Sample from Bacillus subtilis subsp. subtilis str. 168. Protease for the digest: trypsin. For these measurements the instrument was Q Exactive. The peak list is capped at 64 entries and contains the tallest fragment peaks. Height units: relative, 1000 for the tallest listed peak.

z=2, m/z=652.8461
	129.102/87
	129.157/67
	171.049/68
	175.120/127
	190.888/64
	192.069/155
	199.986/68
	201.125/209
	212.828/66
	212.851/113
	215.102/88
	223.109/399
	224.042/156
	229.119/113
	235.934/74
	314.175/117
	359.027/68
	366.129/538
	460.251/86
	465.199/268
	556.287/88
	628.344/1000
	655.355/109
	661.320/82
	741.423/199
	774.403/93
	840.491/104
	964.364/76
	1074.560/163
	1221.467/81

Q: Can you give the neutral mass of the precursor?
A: 1303.678 Da, the result of (m/z minus 1.00728) times 2.

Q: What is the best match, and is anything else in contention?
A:
1. SYDVVIPAAGQGK | secure, 99%

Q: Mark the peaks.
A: y1-H2O = 129.102, int(DV) = 215.102, a2 = 223.109, b3 = 366.129, y5 = 460.251, b4 = 465.199, y7 = 628.344, y8 = 741.423, b7 = 774.403, y9 = 840.491

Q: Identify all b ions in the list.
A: b3, b4 and b7.